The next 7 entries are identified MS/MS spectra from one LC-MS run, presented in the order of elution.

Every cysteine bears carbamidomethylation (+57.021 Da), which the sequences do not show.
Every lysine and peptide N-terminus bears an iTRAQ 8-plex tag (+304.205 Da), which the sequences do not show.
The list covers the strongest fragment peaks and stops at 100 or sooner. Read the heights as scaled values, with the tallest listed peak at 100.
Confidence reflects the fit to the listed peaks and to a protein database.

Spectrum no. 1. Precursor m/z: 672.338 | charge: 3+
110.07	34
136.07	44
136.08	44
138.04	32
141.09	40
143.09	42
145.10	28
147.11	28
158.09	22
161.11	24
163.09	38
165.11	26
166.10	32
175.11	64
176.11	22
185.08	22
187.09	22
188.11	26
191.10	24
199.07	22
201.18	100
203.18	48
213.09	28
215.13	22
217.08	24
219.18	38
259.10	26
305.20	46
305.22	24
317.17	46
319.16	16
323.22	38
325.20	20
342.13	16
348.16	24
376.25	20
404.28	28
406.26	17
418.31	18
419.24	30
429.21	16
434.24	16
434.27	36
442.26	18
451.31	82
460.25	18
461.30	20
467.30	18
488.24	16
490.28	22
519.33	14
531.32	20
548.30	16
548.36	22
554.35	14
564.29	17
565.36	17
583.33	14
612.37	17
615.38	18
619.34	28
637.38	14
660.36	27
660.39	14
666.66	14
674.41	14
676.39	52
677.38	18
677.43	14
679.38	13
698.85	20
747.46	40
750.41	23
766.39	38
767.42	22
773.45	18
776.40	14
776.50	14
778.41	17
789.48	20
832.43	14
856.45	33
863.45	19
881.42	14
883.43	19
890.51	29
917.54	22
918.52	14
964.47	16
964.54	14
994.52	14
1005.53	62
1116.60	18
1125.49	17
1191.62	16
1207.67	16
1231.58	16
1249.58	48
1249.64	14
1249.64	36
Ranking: {"RSEVNDEDFAELMR": 0.99}
Formula: C77[13C]7H135N24[15N]O30S
Matched peaks:
- 1005.53: b6
- 1249.58: b8
- 766.39: y6
- 419.24: y3
- 890.51: b5
- 660.36: b3-NH3
- 158.09: y1-NH3
- 531.32: b2-NH3
- 698.85: b9 2+
- 677.38: b3
- 1125.49: y9
- 1231.58: b8-H2O
- 548.30: y4
- 666.66: precursor-NH3 3+
- 881.42: y7

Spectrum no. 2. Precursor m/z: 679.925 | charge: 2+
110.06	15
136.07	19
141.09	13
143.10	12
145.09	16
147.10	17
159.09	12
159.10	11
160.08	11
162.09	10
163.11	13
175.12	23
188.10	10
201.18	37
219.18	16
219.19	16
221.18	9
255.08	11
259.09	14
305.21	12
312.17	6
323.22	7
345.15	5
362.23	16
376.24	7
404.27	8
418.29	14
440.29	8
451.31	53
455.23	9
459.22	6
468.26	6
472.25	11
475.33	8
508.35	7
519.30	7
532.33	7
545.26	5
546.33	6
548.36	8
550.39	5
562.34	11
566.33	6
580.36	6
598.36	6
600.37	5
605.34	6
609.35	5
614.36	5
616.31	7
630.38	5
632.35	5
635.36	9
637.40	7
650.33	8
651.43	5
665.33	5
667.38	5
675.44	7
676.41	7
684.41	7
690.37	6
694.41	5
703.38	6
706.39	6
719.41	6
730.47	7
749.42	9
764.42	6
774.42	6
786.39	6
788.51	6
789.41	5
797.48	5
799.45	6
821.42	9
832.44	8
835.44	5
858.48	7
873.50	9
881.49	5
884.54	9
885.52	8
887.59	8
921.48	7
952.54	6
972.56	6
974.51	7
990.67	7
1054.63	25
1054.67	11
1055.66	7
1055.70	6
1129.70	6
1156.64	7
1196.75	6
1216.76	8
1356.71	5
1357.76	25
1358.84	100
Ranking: {"GLSILVPAER": 0.90}
Formula: C54[13C]7H107N16[15N]O17
Matched peaks:
- 175.12: y1
- 362.23: b1
- 305.21: tag ion
- 562.34: b3
- 472.25: y4
- 884.54: y8
- 455.23: y4-NH3
- 887.59: b6
- 675.44: b4
- 684.41: y6
- 1055.66: b8
- 788.51: b5
- 797.48: y7
- 667.38: y6-NH3

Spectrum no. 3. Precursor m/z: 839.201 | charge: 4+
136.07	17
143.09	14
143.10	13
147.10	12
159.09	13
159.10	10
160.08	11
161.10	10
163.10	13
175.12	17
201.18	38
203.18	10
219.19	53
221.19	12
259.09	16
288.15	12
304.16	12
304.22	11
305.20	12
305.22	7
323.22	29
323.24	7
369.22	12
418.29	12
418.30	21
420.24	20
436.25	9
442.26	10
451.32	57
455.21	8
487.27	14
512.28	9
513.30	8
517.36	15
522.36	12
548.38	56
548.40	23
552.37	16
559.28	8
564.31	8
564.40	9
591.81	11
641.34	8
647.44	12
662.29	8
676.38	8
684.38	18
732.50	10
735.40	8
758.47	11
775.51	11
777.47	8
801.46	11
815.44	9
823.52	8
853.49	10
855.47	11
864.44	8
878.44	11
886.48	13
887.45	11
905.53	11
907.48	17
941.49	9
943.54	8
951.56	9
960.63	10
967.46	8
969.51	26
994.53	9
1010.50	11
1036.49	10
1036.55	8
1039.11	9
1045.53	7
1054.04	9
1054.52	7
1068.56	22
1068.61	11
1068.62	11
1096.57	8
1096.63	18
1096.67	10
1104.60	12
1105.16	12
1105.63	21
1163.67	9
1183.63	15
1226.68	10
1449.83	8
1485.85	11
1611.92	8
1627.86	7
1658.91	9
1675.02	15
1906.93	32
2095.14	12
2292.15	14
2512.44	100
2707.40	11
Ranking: {"RAPEFSLFDTCYDLSGQTSVQVPK": 0.90}
Formula: C135[13C]14H233N37[15N]2O46S
Matched peaks:
- 451.32: y1
- 548.38: y2
- 1906.93: b13
- 1105.63: b7
- 684.38: b9 2+
- 2292.15: b17
- 647.44: y3
- 887.45: b12-H2O 2+
- 2707.40: y21-H2O
- 775.51: y4
- 1010.50: b14 2+
- 905.53: b5
- 758.47: y4-NH3

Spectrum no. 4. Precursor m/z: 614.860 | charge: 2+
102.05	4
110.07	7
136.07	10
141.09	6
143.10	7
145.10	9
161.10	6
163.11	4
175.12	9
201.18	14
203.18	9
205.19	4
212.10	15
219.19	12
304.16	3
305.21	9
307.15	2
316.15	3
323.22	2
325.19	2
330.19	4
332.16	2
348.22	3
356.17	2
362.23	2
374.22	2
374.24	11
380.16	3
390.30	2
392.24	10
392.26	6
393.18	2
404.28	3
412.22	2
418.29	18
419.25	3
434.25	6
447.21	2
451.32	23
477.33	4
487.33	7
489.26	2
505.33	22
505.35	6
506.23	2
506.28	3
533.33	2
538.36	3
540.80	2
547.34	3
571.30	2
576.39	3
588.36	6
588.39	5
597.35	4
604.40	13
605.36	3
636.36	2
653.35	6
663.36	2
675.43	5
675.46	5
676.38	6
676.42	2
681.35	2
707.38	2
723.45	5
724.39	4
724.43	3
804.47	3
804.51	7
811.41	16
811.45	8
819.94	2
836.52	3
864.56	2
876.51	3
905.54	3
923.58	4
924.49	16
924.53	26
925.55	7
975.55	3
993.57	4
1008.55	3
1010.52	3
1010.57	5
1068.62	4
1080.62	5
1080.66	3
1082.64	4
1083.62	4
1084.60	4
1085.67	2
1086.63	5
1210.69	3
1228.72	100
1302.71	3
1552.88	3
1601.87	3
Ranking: {"ISAFLSMR": 0.99}
Formula: C48[13C]7H93N14[15N]O14S
Matched peaks:
- 505.33: b2
- 418.29: b1
- 811.41: y7
- 175.12: y1
- 305.21: tag ion
- 487.33: b2-H2O
- 653.35: y5
- 477.33: a2
- 724.39: y6
- 836.52: b5
- 905.54: b6-H2O
- 506.28: y4
- 393.18: y3
- 390.30: a1

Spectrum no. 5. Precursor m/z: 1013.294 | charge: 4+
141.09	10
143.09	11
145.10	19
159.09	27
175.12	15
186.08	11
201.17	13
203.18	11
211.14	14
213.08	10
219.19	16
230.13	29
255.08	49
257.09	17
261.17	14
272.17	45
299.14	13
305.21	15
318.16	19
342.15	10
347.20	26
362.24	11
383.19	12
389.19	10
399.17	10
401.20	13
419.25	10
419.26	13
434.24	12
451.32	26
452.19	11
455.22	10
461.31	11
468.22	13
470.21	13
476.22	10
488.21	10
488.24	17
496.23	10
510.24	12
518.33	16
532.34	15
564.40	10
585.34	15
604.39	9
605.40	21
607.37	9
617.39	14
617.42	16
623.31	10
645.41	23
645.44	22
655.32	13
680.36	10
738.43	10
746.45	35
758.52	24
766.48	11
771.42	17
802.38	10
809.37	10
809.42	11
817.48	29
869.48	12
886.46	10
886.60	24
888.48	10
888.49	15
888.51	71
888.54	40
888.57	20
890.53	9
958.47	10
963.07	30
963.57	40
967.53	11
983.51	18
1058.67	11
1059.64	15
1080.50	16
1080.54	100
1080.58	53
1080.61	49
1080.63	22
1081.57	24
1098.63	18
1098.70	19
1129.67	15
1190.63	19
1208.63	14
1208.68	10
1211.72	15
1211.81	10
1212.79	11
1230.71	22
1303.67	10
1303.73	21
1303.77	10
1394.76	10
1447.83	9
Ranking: {"GVGVEAAPLLGQTQQSTQVGGGQSTWQPPDWAIEPR": 0.90}
Formula: C171[13C]7H277N50[15N]O57
Matched peaks:
- 1080.54: y9
- 888.51: b7
- 272.17: y2
- 746.45: b5
- 817.48: b6
- 1080.63: b9-H2O
- 983.51: y8
- 1098.63: b9
- 771.42: y6
- 518.33: b3
- 585.34: y5
- 1211.72: b10
- 617.39: b4
- 1208.63: y10
- 470.21: internal PDWA
- 461.31: b2
- 362.24: b1
- 496.23: internal PPDW
- 886.46: y7
- 399.17: internal PDW

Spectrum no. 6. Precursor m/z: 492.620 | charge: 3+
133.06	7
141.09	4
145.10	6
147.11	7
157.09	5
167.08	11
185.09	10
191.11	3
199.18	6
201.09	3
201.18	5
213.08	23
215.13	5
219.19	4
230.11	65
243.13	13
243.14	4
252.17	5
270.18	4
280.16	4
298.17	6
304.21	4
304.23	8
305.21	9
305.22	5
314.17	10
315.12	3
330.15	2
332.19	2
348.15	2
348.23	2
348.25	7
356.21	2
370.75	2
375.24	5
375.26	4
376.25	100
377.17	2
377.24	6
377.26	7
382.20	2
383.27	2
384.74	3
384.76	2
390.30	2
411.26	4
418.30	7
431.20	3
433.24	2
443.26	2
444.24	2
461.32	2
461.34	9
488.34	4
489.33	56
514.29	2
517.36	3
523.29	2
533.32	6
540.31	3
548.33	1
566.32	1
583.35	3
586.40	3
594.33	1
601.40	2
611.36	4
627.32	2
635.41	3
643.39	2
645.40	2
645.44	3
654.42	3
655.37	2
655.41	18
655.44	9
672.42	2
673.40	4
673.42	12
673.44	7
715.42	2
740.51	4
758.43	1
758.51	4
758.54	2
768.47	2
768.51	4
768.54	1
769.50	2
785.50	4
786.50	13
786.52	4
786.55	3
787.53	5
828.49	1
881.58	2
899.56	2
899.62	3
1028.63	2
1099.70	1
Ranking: {"ALPSIIEAFPN": 0.95}
Formula: C62[13C]7H110N15[15N]O19
Matched peaks:
- 376.25: b1
- 230.11: y2
- 489.33: b2
- 213.08: y2-NH3
- 655.41: b4-H2O
- 786.50: b5
- 673.42: b4
- 314.17: internal IEA
- 461.34: a2
- 348.25: a1
- 298.17: internal LPS
- 280.16: internal LPS-H2O
- 758.51: a5
- 411.26: internal LPSI
- 201.09: internal EA
- 431.20: y4-NH3
- 1028.63: b7
- 356.21: internal IIE
- 881.58: b6-H2O
- 348.15: internal EAF

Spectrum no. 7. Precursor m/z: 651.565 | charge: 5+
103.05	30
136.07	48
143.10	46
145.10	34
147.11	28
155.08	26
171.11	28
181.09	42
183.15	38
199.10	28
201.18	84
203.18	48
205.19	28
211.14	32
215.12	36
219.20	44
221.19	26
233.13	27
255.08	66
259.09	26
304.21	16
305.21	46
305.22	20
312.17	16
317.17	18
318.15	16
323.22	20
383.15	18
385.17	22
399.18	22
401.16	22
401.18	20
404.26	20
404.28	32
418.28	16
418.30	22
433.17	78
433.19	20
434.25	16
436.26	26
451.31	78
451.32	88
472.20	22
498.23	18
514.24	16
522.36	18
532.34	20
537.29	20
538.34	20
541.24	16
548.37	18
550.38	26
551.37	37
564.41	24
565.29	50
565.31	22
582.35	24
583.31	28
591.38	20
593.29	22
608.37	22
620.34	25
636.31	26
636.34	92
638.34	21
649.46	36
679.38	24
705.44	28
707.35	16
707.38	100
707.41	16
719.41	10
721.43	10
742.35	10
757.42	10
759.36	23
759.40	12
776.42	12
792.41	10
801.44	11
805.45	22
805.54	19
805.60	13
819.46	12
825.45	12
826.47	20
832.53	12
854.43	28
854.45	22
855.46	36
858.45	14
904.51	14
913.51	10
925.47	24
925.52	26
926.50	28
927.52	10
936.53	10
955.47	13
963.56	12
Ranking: {"MEAAFAPTDSPLPTIPGYDVAGVVVK": 0.90}
Formula: C135[13C]14H237N33[15N]2O43S
Matched peaks:
- 707.38: b4
- 636.34: b3
- 451.32: y1
- 565.29: b2
- 649.46: y3
- 854.43: b5
- 436.26: b1
- 550.38: y2
- 679.38: a4
- 925.47: b6
- 537.29: a2
- 805.54: y5

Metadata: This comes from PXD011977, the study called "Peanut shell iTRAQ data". The specimen is from Arachis hypogaea. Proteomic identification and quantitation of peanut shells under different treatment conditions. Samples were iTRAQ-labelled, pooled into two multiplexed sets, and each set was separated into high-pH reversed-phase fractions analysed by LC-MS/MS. Conditions of this sample: run type: fraction series; material: shell; extract: high-pH reversed-phase peptide fraction; itraq channels: mixed treatment conditions. Enzymatic digestion was performed using trypsin. Measured on TripleTOF 5600.